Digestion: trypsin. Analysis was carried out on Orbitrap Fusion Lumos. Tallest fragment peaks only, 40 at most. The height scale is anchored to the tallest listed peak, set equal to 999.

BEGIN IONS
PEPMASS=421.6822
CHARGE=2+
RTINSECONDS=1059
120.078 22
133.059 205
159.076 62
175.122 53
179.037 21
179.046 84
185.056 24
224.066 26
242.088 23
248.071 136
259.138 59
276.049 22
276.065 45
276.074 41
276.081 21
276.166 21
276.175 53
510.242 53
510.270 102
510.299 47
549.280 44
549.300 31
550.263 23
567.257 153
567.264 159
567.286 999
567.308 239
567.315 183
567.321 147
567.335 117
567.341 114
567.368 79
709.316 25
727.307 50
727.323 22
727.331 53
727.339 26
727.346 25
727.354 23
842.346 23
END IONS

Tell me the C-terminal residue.
Residue: lysine (K).

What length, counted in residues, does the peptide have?
The peptide is 7 residues long.

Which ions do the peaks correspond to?
y2 = 276.166, y5 = 567.286, y6 = 727.307, b2 = 276.065, y2-17 = 259.138, y5-18 = 549.280, y5-17 = 550.263, y6-18 = 709.316, a2 = 248.071, parent = 842.346, imm F = 120.078

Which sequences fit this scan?
DC[+57.0215]FSGEK
Certainty: 0.98

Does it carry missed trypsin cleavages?
No missed cleavages.